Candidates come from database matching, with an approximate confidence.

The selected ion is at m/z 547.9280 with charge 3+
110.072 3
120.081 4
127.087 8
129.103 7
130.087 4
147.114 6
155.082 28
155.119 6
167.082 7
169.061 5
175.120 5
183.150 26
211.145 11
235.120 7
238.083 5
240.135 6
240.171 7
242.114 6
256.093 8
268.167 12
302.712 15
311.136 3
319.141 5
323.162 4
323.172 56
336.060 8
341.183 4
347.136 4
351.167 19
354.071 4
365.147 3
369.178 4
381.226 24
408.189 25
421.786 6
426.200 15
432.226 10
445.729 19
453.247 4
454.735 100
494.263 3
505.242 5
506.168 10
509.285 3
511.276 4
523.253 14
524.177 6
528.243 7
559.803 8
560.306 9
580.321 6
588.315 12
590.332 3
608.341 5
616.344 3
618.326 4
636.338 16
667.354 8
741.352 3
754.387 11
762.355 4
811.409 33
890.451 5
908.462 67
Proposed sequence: EGS[Phospho]LGPLPGSSAQPHK
Match probability: 99%
Other contenders: none in contention
Explained intensity: 69%
Protein match: Cadherin EGF LAG seven-pass G-type receptor 2 (CELSR2, Q9HCU4)
Position in protein: 2821-2836
Taxon: Homo sapiens
Measured neutral mass: 1640.762 Da
Order not shown by the fragments: E1-S3, P14-H15
Ion assignments:
110.072: immonium H
127.087: int(GP-CO)
129.103: y1-H2O
130.087: y1-NH3
147.114: y1
155.082: int(GP)
169.061: b2-H2O
183.150: int(PL-CO)
211.145: int(PL)
235.120: int(PH)
242.114: int(PGS)
256.093: b3-H3PO4
268.167: int(LGP)
336.060: b3-H2O
354.071: b3
369.178: b4-H3PO4
381.226: y3
426.200: b5-H3PO4
445.729: y9-H2O^2
454.735: y9^2
506.168: b5-H2O
509.285: y4
511.276: y10^2
523.253: b6-H3PO4
524.177: b5
528.243: int(PGSSAQ)
559.803: y11^2
560.306: y11^2 iso1
580.321: y5
588.315: y12^2
636.338: b7-H3PO4
667.354: y6
754.387: y7
811.409: y8
890.451: y9-H2O
908.462: y9

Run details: Organism of origin: Homo sapiens. The peptides result from digestion with trypsin. Mass spectrometer Q Exactive HF, fragmentation HCD.